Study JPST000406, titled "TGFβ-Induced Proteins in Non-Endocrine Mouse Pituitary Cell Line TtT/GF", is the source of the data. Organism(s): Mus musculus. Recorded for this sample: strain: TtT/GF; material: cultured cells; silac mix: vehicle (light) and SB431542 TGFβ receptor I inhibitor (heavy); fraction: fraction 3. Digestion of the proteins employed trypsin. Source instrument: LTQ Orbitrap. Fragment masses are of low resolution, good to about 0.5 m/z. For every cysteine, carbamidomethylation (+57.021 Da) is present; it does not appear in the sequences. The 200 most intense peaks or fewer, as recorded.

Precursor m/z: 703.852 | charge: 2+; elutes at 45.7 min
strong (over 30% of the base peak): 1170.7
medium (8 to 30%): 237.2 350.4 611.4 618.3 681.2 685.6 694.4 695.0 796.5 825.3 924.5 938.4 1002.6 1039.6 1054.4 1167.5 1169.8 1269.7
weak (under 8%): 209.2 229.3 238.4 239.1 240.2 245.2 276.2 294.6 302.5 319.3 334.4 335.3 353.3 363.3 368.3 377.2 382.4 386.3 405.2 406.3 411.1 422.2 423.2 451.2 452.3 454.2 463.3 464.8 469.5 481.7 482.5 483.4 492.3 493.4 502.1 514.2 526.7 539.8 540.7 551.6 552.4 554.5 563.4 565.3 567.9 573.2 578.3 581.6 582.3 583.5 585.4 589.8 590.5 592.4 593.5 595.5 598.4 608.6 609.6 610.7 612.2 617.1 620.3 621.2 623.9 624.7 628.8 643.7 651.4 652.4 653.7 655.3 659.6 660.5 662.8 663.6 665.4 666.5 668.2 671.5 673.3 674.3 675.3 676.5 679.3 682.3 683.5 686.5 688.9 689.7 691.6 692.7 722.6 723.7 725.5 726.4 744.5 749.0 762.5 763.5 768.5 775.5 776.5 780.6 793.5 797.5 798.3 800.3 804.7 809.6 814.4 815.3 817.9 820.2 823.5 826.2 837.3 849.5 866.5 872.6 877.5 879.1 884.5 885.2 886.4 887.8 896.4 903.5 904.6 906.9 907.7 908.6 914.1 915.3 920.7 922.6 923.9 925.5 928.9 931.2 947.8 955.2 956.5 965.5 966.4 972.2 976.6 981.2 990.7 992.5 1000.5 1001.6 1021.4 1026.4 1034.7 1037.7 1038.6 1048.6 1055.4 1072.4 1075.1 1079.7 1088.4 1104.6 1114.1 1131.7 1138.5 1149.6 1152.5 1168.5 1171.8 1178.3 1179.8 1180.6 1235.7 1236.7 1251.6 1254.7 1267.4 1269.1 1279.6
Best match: HVMDVVDEELSK(+6.02)
Estimated confidence: confident, 99%
Calculated mass: 1405.6855 Da
Matched intensity: 49%
Protein: Lon protease homolog, mitochondrial (Lonp1, Q8CGK3)
Protein positions: 422-433
Order taken from the database: none
Fragment ions: 240.2 -> y(2) | 353.3 -> y(3) | 482.5 -> y(4) | 611.4 -> y(5) | 726.4 -> y(6) | 825.3 -> y(7) | 924.5 -> y(8) | 1039.6 -> y(9) | 1170.7 -> y(10) | 1269.7 -> y(11) | 237.2 -> b(2) | 582.3 -> b(5) | 681.2 -> b(6) | 796.5 -> b(7) | 925.5 -> b(8) | 1054.4 -> b(9) | 1167.5 -> b(10) | 1254.7 -> b(11) | 335.3 -> y(3)-H2O | 1152.5 -> y(10)-H2O | 209.2 -> a(2) | 695.0 -> precursor-H2O 2+ | 612.2 -> y(5) iso1 | 682.3 -> b(6) iso1 | 797.5 -> b(7) iso1 | 826.2 -> y(7) iso1 | 1055.4 -> b(9) iso1 | 1168.5 -> b(10) iso1 | 1171.8 -> y(10) iso1